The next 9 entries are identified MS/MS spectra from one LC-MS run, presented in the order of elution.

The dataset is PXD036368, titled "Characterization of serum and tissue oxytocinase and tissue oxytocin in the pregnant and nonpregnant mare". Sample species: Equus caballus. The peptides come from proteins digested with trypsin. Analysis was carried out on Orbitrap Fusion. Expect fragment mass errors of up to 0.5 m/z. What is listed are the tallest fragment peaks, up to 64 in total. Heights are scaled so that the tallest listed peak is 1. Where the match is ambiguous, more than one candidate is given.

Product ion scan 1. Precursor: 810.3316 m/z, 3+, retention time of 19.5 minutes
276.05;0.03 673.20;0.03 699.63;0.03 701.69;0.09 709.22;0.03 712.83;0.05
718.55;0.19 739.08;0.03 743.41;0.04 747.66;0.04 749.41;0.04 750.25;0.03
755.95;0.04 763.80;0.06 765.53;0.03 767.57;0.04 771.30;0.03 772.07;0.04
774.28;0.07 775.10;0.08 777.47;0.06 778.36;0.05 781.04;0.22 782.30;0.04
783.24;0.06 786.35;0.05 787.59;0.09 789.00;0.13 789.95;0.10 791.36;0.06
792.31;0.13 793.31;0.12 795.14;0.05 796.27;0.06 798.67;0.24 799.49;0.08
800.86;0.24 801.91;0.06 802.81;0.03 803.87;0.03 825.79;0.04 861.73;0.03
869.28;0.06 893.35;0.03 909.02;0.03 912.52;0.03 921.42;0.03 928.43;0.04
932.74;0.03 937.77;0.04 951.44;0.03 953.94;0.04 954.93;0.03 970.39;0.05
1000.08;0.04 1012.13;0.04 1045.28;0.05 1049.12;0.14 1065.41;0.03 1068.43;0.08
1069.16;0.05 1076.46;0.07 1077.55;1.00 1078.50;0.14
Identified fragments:
ion	m/z
y6	743.41
y17^2+	1049.12
y18^2+	1077.55
b2	276.05
a7	792.31
Interpretation: FQGPTC(cam)EM(ox)C(cam)QTC(cam)LGVC(cam)AEHK 90%

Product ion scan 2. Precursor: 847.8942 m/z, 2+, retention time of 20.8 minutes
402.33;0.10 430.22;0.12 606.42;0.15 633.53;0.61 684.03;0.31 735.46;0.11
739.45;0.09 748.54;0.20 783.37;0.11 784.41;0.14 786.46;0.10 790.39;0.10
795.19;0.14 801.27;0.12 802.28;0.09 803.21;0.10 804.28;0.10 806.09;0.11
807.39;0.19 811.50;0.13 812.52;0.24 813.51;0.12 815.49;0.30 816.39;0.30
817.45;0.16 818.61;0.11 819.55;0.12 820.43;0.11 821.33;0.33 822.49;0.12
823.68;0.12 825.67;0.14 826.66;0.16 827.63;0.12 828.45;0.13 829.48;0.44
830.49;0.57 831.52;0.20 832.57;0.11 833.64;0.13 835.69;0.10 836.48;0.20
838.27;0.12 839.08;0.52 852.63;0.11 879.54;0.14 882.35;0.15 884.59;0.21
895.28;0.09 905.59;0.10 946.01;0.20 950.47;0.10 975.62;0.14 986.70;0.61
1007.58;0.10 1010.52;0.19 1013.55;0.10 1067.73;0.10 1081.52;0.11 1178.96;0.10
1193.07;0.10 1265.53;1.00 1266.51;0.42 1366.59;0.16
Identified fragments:
ion	m/z
y3	402.33
y5	606.42
y6	735.46
y7	882.35
y8	1010.52
y9	1081.52
y11	1265.53
y11^2+	633.53
y12	1366.59
y12^2+	684.03
y13^2+	748.54
y14^2+	812.52
b4	430.22
precursor-H2O^2+	839.08
y11 iso1	1266.51
Interpretation: AQETPSAQM(ox)EGFLNR 99%

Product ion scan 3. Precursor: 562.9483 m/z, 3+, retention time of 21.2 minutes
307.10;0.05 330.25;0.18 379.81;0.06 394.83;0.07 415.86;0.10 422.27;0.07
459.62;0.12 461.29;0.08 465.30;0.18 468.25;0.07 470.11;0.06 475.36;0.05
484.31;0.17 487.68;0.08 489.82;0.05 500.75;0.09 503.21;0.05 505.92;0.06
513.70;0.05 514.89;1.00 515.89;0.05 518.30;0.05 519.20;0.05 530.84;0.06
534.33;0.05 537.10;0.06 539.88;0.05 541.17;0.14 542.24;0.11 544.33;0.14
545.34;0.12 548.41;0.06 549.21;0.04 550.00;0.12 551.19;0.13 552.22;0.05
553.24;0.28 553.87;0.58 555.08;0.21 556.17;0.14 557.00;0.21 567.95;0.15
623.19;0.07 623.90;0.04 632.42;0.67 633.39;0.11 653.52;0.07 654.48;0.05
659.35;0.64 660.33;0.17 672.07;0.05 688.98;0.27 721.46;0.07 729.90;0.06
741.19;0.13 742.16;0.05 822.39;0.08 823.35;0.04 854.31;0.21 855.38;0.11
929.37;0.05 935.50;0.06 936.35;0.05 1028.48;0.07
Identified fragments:
ion	m/z
y5	659.35
y5^2+	330.25
y9^2+	551.19
y12^2+	729.90
b7^2+	415.86
b8	929.37
b8^2+	465.30
b9	1028.48
b9^2+	514.89
y4-H2O	544.33
precursor-H2O^3+	557.00
y5 iso1	660.33
Interpretation: DIKDNPM(ox)VVPLC(cam)NR 90%

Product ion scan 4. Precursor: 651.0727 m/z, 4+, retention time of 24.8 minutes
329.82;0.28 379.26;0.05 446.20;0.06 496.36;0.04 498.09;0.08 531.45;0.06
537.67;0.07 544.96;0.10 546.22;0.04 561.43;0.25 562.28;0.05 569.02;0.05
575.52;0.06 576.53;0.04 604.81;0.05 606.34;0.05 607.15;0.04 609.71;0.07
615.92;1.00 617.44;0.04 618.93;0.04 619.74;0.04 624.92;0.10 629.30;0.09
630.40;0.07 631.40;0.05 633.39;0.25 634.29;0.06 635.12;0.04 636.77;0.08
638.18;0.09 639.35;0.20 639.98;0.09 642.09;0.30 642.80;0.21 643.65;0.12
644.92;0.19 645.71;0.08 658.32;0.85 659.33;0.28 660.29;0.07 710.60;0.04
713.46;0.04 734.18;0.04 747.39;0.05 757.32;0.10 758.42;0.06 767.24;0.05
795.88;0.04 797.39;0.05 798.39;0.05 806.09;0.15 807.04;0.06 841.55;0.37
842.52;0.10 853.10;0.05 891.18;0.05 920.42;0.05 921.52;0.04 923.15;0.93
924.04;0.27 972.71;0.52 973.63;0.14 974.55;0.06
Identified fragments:
ion	m/z
y4	446.20
y6	658.32
y6^2+	329.82
y8	920.42
b14^2+	806.09
b15^2+	841.55
b16^2+	923.15
b17^2+	972.71
y5 or b15^3+	561.43
y6 iso1	659.33
Interpretation: KTHIQDNHDGTYTVAYVPDLTGR 90%

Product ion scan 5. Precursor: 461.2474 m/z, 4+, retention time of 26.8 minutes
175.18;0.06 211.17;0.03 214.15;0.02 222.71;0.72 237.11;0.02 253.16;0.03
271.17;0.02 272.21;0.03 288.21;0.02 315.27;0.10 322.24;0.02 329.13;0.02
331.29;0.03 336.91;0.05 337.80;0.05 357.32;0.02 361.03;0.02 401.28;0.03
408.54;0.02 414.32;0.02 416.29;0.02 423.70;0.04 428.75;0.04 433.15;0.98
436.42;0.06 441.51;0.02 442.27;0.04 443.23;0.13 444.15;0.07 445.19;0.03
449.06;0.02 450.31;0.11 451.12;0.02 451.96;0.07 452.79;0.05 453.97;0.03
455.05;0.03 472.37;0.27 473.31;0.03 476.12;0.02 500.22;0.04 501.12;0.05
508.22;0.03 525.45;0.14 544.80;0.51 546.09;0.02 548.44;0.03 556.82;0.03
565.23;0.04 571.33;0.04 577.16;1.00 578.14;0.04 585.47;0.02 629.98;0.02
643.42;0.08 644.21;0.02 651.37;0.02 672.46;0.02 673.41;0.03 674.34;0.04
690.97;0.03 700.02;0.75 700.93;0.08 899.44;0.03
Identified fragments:
ion	m/z
y1	175.18
y2	331.29
y3^2+	222.71
y7^2+	423.70
y8^2+	472.37
y8^3+	315.27
y10^2+	629.98
y13^3+	544.80
y14^3+	577.16
b2	211.17
b7	899.44
b7^2+	450.31
b12^2+	700.02
Interpretation: LPMNKEWPSSLDLRR 99%

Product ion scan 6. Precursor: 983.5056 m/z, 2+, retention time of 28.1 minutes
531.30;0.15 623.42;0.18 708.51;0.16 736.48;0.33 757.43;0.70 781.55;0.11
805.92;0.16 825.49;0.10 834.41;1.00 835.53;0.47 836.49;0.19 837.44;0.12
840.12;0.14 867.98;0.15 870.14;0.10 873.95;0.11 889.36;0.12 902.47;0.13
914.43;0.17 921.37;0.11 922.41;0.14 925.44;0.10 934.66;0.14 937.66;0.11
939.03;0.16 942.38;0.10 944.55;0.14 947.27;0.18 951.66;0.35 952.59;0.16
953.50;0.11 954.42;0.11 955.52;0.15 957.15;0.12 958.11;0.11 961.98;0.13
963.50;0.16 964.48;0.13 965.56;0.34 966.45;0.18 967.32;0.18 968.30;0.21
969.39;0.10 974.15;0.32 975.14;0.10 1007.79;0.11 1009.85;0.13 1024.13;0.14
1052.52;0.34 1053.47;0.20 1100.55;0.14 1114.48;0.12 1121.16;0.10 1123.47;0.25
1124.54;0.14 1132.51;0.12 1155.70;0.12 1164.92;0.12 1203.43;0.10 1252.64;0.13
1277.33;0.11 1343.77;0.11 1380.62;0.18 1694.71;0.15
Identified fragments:
ion	m/z
y8	834.41
y10	1052.52
y11	1123.47
y13	1380.62
y15^2+	805.92
b8	914.43
b10	1132.51
b16	1694.71
y9-H2O	963.50
b10-H2O	1114.48
precursor-H2O^2+	974.15
y8 iso1	835.53
y10 iso1	1053.47
y11 iso1	1124.54
Interpretation: LLETEEQAAFPLGGTHPR 90%

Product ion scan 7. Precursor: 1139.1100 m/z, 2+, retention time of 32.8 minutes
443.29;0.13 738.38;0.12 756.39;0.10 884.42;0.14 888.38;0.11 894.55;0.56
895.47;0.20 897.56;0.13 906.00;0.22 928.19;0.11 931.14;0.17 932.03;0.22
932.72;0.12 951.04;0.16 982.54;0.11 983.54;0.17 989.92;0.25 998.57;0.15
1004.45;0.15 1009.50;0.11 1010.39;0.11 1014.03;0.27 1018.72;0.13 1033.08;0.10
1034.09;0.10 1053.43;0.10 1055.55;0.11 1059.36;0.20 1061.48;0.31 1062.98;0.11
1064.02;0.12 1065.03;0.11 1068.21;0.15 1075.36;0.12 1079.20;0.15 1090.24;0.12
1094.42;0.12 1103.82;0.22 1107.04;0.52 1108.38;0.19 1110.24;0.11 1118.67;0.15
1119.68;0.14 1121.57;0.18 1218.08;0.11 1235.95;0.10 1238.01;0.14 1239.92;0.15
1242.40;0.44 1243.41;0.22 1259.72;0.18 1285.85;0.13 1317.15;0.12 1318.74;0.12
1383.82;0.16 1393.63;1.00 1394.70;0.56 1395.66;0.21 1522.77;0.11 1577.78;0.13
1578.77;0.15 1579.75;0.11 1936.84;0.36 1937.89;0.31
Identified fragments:
ion	m/z
y13	1393.63
y15	1578.77
y19^2+	1018.72
y20^2+	1068.21
y21^2+	1103.82
b8	756.39
b9	884.42
b19	1936.84
b8-H2O	738.38
y13 iso1	1394.70
y15 iso1	1579.75
b19 iso1	1937.89
Interpretation: AAVAWEAGKPVSIEEVEVAPPK 90%

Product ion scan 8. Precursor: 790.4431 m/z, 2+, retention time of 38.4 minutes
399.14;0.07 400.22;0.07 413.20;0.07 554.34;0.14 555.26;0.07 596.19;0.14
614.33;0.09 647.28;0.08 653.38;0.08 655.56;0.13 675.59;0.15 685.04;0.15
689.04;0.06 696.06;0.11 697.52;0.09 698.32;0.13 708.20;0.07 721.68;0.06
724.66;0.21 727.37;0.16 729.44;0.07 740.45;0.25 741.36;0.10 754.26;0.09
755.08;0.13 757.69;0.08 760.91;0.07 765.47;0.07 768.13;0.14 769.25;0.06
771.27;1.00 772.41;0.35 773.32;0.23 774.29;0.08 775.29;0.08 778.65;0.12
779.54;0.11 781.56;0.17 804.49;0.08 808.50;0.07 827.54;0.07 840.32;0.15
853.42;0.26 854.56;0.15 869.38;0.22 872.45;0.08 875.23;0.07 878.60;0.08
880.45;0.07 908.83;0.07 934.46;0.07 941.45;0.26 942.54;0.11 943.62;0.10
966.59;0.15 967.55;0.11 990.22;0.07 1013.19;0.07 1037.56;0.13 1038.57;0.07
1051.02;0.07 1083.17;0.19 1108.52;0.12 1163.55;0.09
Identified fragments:
ion	m/z
y4	554.34
y5	653.38
y6	740.45
y7	853.42
y8	966.59
y9	1037.56
y10	1108.52
b7	614.33
b8	727.37
b9	840.32
b12	1163.55
y3-H2O	399.14
b7-H2O	596.19
precursor-H2O^2+	781.56
y4 iso1	555.26
y6 iso1	741.36
y7 iso1	854.56
y8 iso1	967.55
y9 iso1	1038.57
Interpretation: SAELAAALLSVHLER 99%

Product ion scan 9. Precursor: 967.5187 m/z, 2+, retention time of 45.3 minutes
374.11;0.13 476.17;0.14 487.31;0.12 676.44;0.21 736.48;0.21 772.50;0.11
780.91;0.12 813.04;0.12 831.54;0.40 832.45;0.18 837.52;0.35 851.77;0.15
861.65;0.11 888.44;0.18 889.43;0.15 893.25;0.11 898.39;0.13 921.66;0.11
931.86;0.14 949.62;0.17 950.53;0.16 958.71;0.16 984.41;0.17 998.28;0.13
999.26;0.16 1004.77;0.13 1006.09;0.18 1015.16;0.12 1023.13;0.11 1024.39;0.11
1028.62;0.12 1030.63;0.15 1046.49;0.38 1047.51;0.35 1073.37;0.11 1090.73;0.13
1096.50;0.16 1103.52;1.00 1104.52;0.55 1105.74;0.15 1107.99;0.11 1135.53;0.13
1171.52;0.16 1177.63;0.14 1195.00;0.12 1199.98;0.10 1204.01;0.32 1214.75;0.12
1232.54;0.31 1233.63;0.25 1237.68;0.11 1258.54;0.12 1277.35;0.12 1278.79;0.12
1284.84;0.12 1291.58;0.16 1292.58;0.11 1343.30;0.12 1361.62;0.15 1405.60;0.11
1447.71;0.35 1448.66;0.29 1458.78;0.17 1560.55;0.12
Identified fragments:
ion	m/z
y4	476.17
y6	676.44
y8	949.62
y9	1046.49
y10	1103.52
y11	1232.54
y13	1447.71
y14	1560.55
y14^2+	780.91
y15^2+	837.52
b3	374.11
b4	487.31
b7	831.54
b8	888.44
b11	1258.54
b13	1458.78
y9-H2O	1028.62
precursor-H2O^2+	958.71
b7 iso1	832.45
y10 iso1	1104.52
y11 iso1	1233.63
y13 iso1	1448.66
Interpretation: FIILSQEGPLC(cam)SLSIEK 99%